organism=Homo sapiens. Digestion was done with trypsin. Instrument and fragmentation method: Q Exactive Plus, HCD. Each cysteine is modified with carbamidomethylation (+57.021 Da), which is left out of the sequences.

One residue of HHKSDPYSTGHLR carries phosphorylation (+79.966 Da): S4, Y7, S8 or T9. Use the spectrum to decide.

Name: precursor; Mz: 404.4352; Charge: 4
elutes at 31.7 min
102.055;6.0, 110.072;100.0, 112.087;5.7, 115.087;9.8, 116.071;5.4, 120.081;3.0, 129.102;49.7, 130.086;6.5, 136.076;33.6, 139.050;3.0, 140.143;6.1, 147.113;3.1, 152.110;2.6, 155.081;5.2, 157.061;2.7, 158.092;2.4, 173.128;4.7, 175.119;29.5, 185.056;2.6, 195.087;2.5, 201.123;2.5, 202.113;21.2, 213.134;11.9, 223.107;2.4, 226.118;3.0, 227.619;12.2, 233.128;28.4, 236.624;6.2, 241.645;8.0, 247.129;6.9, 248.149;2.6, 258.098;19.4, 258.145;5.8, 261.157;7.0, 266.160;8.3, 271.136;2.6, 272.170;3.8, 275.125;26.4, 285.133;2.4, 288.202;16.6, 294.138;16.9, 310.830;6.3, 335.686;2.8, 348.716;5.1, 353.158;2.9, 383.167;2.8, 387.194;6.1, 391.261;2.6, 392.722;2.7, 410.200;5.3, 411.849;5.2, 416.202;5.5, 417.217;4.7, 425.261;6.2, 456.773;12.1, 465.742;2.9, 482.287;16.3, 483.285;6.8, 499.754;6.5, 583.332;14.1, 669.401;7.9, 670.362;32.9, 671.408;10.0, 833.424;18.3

The site is S4, and the peptide is written HHKS[Phospho]DPYSTGHLR. Take y8+++ at 310.830, y7++ at 417.217 and y7 at 833.424: this evidence fits S4 and not Y7. It is S4, and not S8, that fits y8+++ at 310.830, y6 at 670.362 and y7 at 833.424. Localization to S4 is in line with y5 at 583.332, y6 at 670.362 and y7 at 833.424; localization to T9 is not.

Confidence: almost certain
Annotation: 110.07 (imm H); 112.09 (imm R-NH3); 136.08 (imm Y); 158.09 (y1-NH3); 175.12 (y1); 195.09 (int GH); 202.11 (b3++); 213.13 (y3++); 233.13 (y4-NH3++); 236.62 (b4-H3PO4++); 241.65 (y4++); 247.13 (a2); 266.16 (int HK); 275.13 (b2); 288.20 (y2); 294.14 (b5-H3PO4++); 310.83 (y8+++); 335.69 (y6++); 383.17 (int STGH); 417.22 (y7++); 425.26 (y3); 465.74 (y8++); 482.29 (y4); 583.33 (y5); 670.36 (y6); 833.42 (y7)